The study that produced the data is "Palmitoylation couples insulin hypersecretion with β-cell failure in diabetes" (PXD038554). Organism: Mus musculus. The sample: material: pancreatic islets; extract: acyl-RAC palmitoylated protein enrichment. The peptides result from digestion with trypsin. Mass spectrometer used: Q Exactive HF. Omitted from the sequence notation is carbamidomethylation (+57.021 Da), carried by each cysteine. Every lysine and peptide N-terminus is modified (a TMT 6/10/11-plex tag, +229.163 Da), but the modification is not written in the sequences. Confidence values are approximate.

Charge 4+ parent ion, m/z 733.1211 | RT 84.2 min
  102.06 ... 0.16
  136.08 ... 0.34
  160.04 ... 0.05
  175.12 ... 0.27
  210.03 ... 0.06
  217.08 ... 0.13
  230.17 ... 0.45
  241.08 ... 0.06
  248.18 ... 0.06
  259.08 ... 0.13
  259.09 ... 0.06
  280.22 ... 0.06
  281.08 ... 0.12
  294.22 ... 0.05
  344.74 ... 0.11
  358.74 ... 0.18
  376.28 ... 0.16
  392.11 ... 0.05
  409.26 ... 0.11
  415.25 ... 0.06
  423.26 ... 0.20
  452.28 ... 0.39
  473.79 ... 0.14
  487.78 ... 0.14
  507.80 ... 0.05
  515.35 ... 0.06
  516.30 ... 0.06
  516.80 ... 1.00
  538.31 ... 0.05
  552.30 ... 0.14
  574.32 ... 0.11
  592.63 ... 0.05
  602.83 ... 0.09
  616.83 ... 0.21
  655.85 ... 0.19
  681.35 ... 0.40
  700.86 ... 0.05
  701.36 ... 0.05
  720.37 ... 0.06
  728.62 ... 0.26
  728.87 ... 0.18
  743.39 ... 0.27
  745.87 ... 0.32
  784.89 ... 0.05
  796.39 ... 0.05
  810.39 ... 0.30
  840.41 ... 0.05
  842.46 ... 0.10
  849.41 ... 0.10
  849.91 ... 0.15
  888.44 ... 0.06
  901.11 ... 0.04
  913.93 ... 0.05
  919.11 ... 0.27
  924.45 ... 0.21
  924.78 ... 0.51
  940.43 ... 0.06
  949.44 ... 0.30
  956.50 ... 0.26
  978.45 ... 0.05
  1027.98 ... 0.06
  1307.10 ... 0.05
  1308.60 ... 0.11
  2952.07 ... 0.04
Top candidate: KEEEEEEEEYDEGSNLKR
Probability: 99%
Modifications: only the fixed ones | Precursor error: +3.7 ppm | From protein: Malectin (Mlec, Q6ZQI3) | Protein's organism: Mus musculus | Order taken from the database: G13-K17
Marked peaks: 516.80 = y7++, 230.17 = tag ion, 681.35 = b7++, 452.28 = y6++, 136.08 = Y immonium, 745.87 = b8++, 810.39 = b9++, 949.44 = b11++, 175.12 = y1, 728.62 = prec-H2O++++, 616.83 = b6++, 423.26 = b3++, 655.85 = y9++, 358.74 = b2++, 728.87 = prec-NH3++++, 102.06 = E immonium, 849.91 = y12++ M+1, 552.30 = b5++, 487.78 = b4++, 574.32 = y8++, 849.41 = y12++, 720.37 = y10++, 259.09 = internal EE, 515.35 = y2-NH3, 241.08 = internal EE-H2O, 940.43 = b11-H2O++, 840.41 = y12-H2O++, 507.80 = y7-H2O++, 784.89 = y11++, 913.93 = y13++, 978.45 = y14++, 294.22 = b1++